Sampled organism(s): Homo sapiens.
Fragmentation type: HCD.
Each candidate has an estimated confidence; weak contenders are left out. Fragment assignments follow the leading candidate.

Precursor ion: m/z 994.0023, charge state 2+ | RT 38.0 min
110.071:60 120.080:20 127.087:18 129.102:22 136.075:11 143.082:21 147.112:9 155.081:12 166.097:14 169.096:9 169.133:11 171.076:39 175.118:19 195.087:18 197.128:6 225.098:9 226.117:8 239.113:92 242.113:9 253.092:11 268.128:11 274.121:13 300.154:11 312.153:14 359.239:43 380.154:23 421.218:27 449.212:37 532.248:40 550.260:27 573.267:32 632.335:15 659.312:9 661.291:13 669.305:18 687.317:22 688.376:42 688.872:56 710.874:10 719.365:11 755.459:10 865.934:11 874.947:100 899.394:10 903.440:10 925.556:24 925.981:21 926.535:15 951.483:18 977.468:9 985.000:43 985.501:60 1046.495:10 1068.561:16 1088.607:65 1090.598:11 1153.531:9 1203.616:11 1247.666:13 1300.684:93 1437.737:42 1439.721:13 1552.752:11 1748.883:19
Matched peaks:
m/z 874.95: y15^2+
m/z 1300.68: y11
m/z 239.11: b2
m/z 1088.61: y9
m/z 110.07: H immonium
m/z 985.50: p-NH3^2+
m/z 359.24: y3
m/z 985.00: p-H2O^2+
m/z 1437.74: y12
m/z 532.25: b5-H2O
m/z 449.21: internal PVDH
m/z 550.26: b5
m/z 687.32: b6
m/z 175.12: y1
m/z 1748.88: y15
m/z 669.31: b6-H2O
m/z 312.15: internal PVD
m/z 661.29: internal PVDHPD
m/z 169.13: internal PV-CO
m/z 719.37: y12^2+
m/z 253.09: internal DH
m/z 865.93: y15-H2O^2+
m/z 136.08: Y immonium
m/z 1552.75: y13
m/z 300.15: internal DAL
m/z 1203.62: y10
m/z 899.39: b8
m/z 225.10: internal DH-CO
m/z 197.13: internal PV
Sequence: HTPVDHPDYPLLQDALR
Chance of being right: 99%
Elemental formula: C89H135N25O27; Calculated mass: 1985.9959 Da; Matched intensity: 60%; Protein's organism: Homo sapiens; Precursor neutral mass: 1985.990 Da; Stretches of unproven order: H1-T2, P3-V4, Y9-D14, A15-L16